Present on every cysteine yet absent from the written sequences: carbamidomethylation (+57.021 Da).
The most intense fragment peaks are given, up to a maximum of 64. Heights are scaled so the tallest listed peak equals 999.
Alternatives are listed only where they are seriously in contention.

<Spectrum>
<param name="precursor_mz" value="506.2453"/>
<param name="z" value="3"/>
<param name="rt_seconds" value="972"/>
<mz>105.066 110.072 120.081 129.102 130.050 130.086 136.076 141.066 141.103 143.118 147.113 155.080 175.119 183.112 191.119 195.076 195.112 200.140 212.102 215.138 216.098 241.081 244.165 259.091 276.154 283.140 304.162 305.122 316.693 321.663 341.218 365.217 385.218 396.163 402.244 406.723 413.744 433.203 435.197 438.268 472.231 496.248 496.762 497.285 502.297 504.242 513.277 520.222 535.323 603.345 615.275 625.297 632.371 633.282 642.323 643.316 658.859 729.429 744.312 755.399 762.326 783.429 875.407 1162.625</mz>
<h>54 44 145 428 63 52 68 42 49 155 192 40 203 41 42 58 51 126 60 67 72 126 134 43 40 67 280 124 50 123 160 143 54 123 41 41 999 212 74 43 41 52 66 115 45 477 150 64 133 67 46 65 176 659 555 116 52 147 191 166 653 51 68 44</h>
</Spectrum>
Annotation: no ion series assigned
Candidate peptides: no peptide assigned

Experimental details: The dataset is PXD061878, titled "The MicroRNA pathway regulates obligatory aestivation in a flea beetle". Taxonomy: Psylliodes chrysocephalus. Sample conditions: material: whole body, adult females (pool of 4). The protease used was trypsin. Run on Q Exactive, fragmented with HCD.